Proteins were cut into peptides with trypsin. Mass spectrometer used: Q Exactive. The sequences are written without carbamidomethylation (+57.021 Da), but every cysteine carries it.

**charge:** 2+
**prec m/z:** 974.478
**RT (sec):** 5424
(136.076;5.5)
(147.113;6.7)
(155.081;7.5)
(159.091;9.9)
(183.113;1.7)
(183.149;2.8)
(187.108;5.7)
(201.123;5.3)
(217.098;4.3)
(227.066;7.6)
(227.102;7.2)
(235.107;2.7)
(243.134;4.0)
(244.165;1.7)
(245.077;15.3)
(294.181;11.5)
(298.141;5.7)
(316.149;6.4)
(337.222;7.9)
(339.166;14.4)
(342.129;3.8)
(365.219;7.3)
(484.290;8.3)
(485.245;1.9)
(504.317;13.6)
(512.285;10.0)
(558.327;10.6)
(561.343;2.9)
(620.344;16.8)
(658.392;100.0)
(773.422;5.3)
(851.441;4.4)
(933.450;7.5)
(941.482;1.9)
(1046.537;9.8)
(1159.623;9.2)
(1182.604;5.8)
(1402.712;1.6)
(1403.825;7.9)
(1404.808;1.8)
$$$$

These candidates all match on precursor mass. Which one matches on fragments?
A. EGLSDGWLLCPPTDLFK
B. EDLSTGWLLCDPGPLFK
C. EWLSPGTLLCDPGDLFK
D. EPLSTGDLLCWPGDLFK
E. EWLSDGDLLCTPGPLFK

B
Matched b and y ions per candidate: 2 for A, 11 for B, 2 for C, 3 for D and 5 for E.

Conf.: 0.99
Labelled peaks: 147.113 is y1 +K | 294.181 is y2 +F | 504.317 is y4 +PL | 561.343 is y5 +G | 658.392 is y6 +P | 773.422 is y7 +D | 933.450 is y8 +C | 1046.537 is y9 +L | 1159.623 is y10 +L | 1402.712 is y12 +GW | 245.077 is b2 +ED | 227.066 is b2-H2O | 155.081 is PG internal | 183.113 is LS-H2O internal | 201.123 is LS internal | 298.141 is DLS-H2O internal | 316.149 is DLS internal | 365.219 is PGPL internal | 512.285 is PGPLF internal | 159.091 is imm. W